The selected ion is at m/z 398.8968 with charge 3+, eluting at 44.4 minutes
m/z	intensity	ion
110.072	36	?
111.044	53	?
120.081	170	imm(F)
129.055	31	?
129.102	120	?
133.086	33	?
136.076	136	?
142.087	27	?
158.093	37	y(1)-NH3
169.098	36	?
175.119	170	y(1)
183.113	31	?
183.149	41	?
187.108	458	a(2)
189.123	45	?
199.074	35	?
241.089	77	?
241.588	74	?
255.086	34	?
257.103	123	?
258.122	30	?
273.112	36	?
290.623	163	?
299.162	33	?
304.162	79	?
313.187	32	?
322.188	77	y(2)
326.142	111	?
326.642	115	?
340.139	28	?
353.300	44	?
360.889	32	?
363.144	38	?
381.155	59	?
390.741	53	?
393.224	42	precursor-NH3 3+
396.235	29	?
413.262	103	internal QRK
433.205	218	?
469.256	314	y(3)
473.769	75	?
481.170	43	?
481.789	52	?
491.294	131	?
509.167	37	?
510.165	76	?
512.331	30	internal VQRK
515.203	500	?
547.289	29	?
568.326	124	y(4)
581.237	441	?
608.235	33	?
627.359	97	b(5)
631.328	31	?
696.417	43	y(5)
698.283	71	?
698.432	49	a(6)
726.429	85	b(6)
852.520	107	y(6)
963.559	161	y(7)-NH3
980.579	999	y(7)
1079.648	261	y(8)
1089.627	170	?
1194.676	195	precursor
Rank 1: DVQRKVFFR
Confidence: 0.99
Calculated mass: 1193.6669 Da; Mass error: +1.4 ppm; Share of listed intensity explained: 49%; Bonds covered: 8 of 8; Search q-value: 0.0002; Protein: Tensin-4 (TNS4, Q8IZW8); Location: 633-641; Precursor neutral mass: 1193.669 Da

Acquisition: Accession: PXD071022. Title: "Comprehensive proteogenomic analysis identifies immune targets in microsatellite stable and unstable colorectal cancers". In terms of species, the sample is from Homo sapiens. Recorded for this sample: material: primary tumor tissue (colon); clinical group: colorectal adenocarcinoma; extract: HLA class I peptides (W6/32 immunoprecipitation). The analysis was done without digesting the sample with a protease. Data were collected on Orbitrap Ascend.